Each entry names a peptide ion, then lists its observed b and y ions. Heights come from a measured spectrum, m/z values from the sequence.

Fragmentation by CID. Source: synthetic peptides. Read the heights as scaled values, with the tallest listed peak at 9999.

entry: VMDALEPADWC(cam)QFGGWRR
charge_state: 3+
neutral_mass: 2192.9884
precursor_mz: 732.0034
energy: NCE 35
mass: [1535.696, 1288.534, 1252.579, 1047.967, 1010.446, 942.424, 924.934, 906.469, 889.415, 832.873, 827.397, 778.411, 768.352, 719.825, 684.307, 659.307, 631.342, 626.793, 574.321, 533.754, 530.264, 517.299, 453.738, 417.180, 346.143, 331.220, 316.175, 231.116]
height: [19, 42, 941, 1301, 180, 190, 3318, 59, 7074, 9999, 129, 136, 6518, 857, 315, 2489, 845, 849, 350, 47, 1402, 123, 67, 917, 799, 74, 123, 550]
ion: ["y12", "b11", "y9", "y17^2", "b17^2", "b9", "y15^2", "y7", "y14^2", "y13^2", "b8", "y6", "y12^2", "y11^2", "y10^2", "b6", "y5", "y9^2", "y4", "y8^2", "b5", "y3", "y7^2", "b4", "b3", "y2", "y5^2", "b2"]

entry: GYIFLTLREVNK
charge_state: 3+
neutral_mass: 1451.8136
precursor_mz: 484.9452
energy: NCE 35
mass: [1093.604, 972.584, 964.561, 859.500, 808.460, 758.452, 698.403, 695.376, 653.861, 645.368, 616.872, 594.329, 560.330, 547.306, 489.267, 481.245, 430.253, 379.730, 360.224, 334.176, 323.188, 261.156, 245.137, 221.092, 147.113]
height: [1, 2, 4, 5, 15, 12, 7, 41, 10, 11, 9999, 125, 6010, 37, 6, 3, 394, 129, 31, 668, 61, 51, 3, 1022, 8]
ion: ["b9", "y8", "b8", "y7", "b7", "y6", "y11^2", "b6", "b11^2", "y5", "y10^2", "b5", "y9^2", "b9^2", "y4", "b4", "y7^2", "y6^2", "y3", "b3", "y5^2", "y2", "y4^2", "b2", "y1"]

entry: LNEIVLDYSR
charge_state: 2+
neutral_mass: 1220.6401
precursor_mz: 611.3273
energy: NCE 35
mass: [1108.563, 1047.536, 994.520, 960.504, 865.478, 797.440, 752.394, 682.413, 653.325, 569.329, 554.785, 540.241, 497.764, 470.261, 433.243, 425.214, 376.701, 357.177, 327.166, 262.151, 228.134, 175.119]
height: [246, 284, 3650, 579, 3593, 1043, 9999, 1841, 8437, 3398, 337, 4521, 116, 3252, 18, 3134, 38, 3361, 61, 632, 1644, 41]
ion: ["y9", "b9", "y8", "b8", "y7", "b7", "y6", "b6", "y5", "b5", "y9^2", "y4", "y8^2", "b4", "y7^2", "y3", "y6^2", "b3", "y5^2", "y2", "b2", "y1"]

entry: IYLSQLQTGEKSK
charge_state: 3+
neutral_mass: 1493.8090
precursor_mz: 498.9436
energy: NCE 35
mass: [1133.584, 1105.585, 1018.553, 947.520, 890.494, 846.472, 777.410, 718.413, 691.370, 674.859, 649.352, 631.343, 609.838, 605.329, 553.296, 548.304, 509.780, 477.271, 445.751, 390.239, 389.209, 362.240, 325.179, 277.155, 246.145, 234.145, 181.624, 147.113]
height: [6, 1, 3, 1, 14, 15, 12, 31, 1717, 13, 72, 6, 9999, 36, 1265, 31, 68, 21, 49, 148, 36, 36, 19, 1196, 2, 15, 5, 1]
ion: ["b10", "y10", "y9", "b8", "y8", "b7", "y7", "b6", "y12^2", "b12^2", "y6", "b11^2", "y11^2", "b5", "y10^2", "y5", "y9^2", "b4", "y8^2", "b3", "y7^2", "y3", "y6^2", "b2", "y4^2", "y2", "y3^2", "y1"]

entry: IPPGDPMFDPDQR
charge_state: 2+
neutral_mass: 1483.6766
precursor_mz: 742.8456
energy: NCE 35
mass: [1371.600, 1310.572, 1274.547, 1182.514, 1177.494, 1120.473, 1067.487, 1005.446, 970.434, 908.393, 855.407, 777.353, 708.339, 686.304, 637.777, 630.284, 589.251, 577.298, 515.257, 503.227, 480.245, 454.700, 418.204, 389.180, 365.218, 308.197, 303.178, 211.144]
height: [28, 294, 3425, 1893, 252, 108, 30, 5146, 3506, 354, 401, 328, 253, 9999, 1710, 571, 62, 150, 3818, 168, 2057, 27, 28, 76, 88, 33, 2204, 108]
ion: ["y12", "b12", "y11", "b11", "y10", "y9", "b10", "y8", "b9", "y7", "b8", "y6", "b7", "y12^2", "y11^2", "y5", "y10^2", "b6", "y4", "y8^2", "b5", "y7^2", "y3", "y6^2", "b4", "b3", "y2", "b2"]

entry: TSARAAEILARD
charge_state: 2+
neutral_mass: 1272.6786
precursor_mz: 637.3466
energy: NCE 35
mass: [1085.606, 984.547, 913.510, 858.468, 800.426, 787.431, 716.394, 687.342, 587.351, 570.828, 558.299, 543.307, 507.788, 487.262, 474.267, 457.259, 416.225, 400.717, 361.183, 344.175, 290.146, 260.124, 189.087]
height: [12, 1610, 1950, 2656, 2029, 1980, 876, 3618, 4262, 9999, 1357, 626, 284, 236, 966, 419, 947, 235, 563, 437, 277, 47, 62]
ion: ["y10", "b10", "b9", "y8", "b8", "y7", "y6", "b7", "y5", "b11^2", "b6", "y10^2", "y9^2", "b5", "y4", "b9^2", "b4", "b8^2", "y3", "b7^2", "y2", "b3", "b2"]

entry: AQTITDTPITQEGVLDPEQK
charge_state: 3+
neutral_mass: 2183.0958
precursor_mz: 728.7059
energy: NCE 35
mass: [1568.817, 1453.753, 1243.616, 1170.600, 1142.569, 1042.542, 1014.510, 993.007, 941.494, 885.941, 835.418, 828.446, 828.410, 777.904, 729.378, 630.309, 622.312, 616.294, 571.788, 515.282, 507.759, 501.267, 443.237, 414.235, 404.214, 365.193, 308.650, 301.151, 275.171, 251.137]
height: [28, 27, 66, 81, 57, 272, 808, 9999, 272, 8070, 1671, 566, 566, 1571, 20, 1484, 369, 1975, 269, 533, 319, 5610, 80, 1222, 167, 124, 72, 1043, 503, 97]
ion: ["b15", "y13", "y11", "b11", "y10", "b10", "y9", "y18^2", "b9", "y16^2", "y15^2", "y7", "b8", "y14^2", "y6", "b6", "y11^2", "y5", "y10^2", "b5", "y9^2", "y4", "y8^2", "b4", "y3", "y6^2", "y5^2", "b3", "y2", "y4^2"]

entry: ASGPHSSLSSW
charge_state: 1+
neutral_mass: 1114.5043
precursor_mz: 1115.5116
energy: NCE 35
mass: [1044.474, 957.442, 911.422, 900.421, 824.390, 803.368, 737.358, 666.309, 624.274, 579.277, 537.242, 492.245, 450.210, 379.161]
height: [928, 5126, 9999, 3059, 8271, 1929, 9555, 1188, 2246, 1059, 3208, 120, 2291, 474]
ion: ["y10", "y9", "b10", "y8", "b9", "y7", "b8", "y6", "b7", "y5", "b6", "y4", "b5", "y3"]

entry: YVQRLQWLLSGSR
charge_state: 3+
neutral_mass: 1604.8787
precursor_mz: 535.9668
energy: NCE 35
mass: [1200.689, 1087.605, 1059.595, 974.521, 946.510, 818.452, 788.441, 721.915, 716.391, 672.875, 672.381, 660.383, 644.364, 632.373, 608.352, 600.848, 547.299, 544.306, 530.301, 519.289, 487.764, 409.730, 406.204, 394.724, 391.198, 330.695, 319.172, 316.690, 274.153, 263.139, 262.151, 260.148, 203.606, 175.119, 160.090]
height: [8, 344, 27, 565, 76, 1232, 1006, 290, 177, 9999, 9999, 557, 3315, 1631, 1273, 2932, 528, 2519, 84, 7177, 2086, 605, 5361, 1438, 312, 113, 2433, 350, 130, 972, 183, 312, 20, 179, 13]
ion: ["b9", "b8", "y9", "b7", "y8", "y7", "b6", "y12^2", "b12^2", "b11^2", "y11^2", "b5", "b10^2", "y6", "y10^2", "b9^2", "b4", "b8^2", "y9^2", "y5", "b7^2", "y7^2", "y4", "b6^2", "b3", "b5^2", "y3", "y6^2", "b4^2", "b2", "y2", "y5^2", "y4^2", "y1", "y3^2"]

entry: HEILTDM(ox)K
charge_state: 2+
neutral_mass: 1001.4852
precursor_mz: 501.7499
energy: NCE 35
mass: [865.434, 856.387, 736.391, 709.352, 623.307, 594.325, 510.223, 493.277, 428.697, 409.175, 380.193, 368.699, 355.179, 312.157, 297.666, 294.148, 267.109, 247.142, 147.113]
height: [2341, 626, 5141, 9999, 1638, 258, 469, 1678, 26, 301, 1183, 30, 30, 25, 5, 6440, 2976, 10, 55]
ion: ["y7", "b7", "y6", "b6", "y5", "b5", "y4", "b4", "b7^2", "y3", "b3", "y6^2", "b6^2", "y5^2", "b5^2", "y2", "b2", "b4^2", "y1"]

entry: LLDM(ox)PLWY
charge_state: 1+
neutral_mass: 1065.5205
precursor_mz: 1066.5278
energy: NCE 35
mass: [953.444, 885.454, 840.360, 725.333, 699.375, 586.291, 578.297, 489.238, 481.245, 368.160, 342.202]
height: [151, 9999, 827, 869, 2942, 644, 4592, 536, 98, 810, 241]
ion: ["y7", "b7", "y6", "y5", "b6", "b5", "y4", "b4", "y3", "y2", "b3"]

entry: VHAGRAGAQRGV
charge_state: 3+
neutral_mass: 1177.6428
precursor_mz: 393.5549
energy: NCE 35
mass: [720.390, 658.363, 592.331, 587.326, 540.294, 531.289, 530.305, 521.294, 502.778, 471.765, 459.267, 436.246, 424.728, 407.736, 365.193, 360.699, 331.209, 329.685, 325.180, 308.172, 296.669, 294.167, 265.656, 261.151, 237.135, 230.137, 175.108, 166.108, 118.086]
height: [3, 25, 1, 17, 517, 7, 11, 3, 2, 9999, 29, 633, 15, 8, 4, 6645, 16, 9, 14, 183, 18, 4, 8, 19, 1462, 7, 6, 277, 3]
ion: ["b8", "y7", "b6", "y6", "y11^2", "b11^2", "y5", "b5", "b10^2", "y10^2", "y4", "y9^2", "b9^2", "y8^2", "b4", "b8^2", "y3", "y7^2", "b7^2", "b3", "b6^2", "y6^2", "y5^2", "b5^2", "b2", "y4^2", "y2", "y3^2", "y1"]

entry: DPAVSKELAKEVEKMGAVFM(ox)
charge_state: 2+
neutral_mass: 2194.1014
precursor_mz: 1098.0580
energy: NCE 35
mass: [1983.029, 1911.992, 1882.994, 1812.923, 1783.926, 1725.891, 1712.889, 1655.867, 1597.796, 1524.827, 1468.754, 1396.732, 1355.670, 1284.633, 1267.689, 1168.621, 1156.538, 1040.544, 1039.578, 1027.495, 1015.535, 992.018, 956.500, 942.001, 928.427, 911.483, 906.965, 892.467, 863.449, 856.948, 840.446, 828.437, 799.402, 799.384, 734.881, 727.362, 678.339, 671.289, 634.348, 598.320, 540.249, 520.293, 483.227, 470.225, 412.190, 383.193, 313.122]
height: [6, 25, 180, 170, 162, 56, 159, 551, 378, 624, 446, 936, 718, 791, 829, 431, 1006, 9999, 894, 639, 2856, 399, 443, 3459, 887, 898, 367, 1058, 236, 190, 576, 337, 1307, 1307, 49, 320, 59, 577, 316, 277, 544, 69, 150, 208, 136, 240, 146]
ion: ["y18", "y17", "b18", "y16", "b17", "y15", "b16", "b15", "y14", "b14", "y13", "b13", "y12", "y11", "b12", "b11", "y10", "y19^2", "b10", "y9", "b19^2", "y18^2", "y17^2", "b18^2", "y8", "b9", "y16^2", "b17^2", "y15^2", "b16^2", "b8", "b15^2", "y14^2", "y7", "y13^2", "b7", "y12^2", "y6", "b12^2", "b6", "y5", "b10^2", "y4", "b5", "y3", "b4", "y2"]